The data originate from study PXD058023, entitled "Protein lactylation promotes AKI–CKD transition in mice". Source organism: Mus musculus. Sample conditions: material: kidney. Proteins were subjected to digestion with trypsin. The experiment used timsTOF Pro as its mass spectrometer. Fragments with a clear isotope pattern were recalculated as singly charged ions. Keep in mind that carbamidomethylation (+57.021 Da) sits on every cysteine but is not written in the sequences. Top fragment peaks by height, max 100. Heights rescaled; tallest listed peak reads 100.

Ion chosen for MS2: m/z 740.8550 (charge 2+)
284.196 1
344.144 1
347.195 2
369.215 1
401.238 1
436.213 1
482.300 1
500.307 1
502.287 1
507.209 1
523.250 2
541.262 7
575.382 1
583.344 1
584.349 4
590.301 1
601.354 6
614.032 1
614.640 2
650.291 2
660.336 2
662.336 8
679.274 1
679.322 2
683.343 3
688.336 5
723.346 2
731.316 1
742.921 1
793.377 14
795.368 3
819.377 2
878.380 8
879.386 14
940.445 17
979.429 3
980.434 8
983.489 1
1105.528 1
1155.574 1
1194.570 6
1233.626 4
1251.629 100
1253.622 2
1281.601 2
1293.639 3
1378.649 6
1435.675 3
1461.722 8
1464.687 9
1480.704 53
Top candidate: DNPK[hydroxyisobutyryl]FMDTVAEK
Posterior probability: 0.90
Mods: hydroxyisobutyrylation on K4
Molecular formula: C64H101N15O23S
Explained intensity: 66%
Backbone bonds with an ion: 6 of 11
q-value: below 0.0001
Protein's organism: Mus musculus
Peak assignments:
- y10, 1251.629
- precursor, 1480.704
- y8, 940.445
- y7, 793.377
- y6, 662.336
- b4, 541.262
- b5, 688.336
- y10-H2O, 1233.626
- y11 2+, 683.343
- b6, 819.377
- a5, 660.336
- b4-H2O, 523.250
- y3, 347.195
- int. PK[hydroxyisobutyryl]FM, 590.301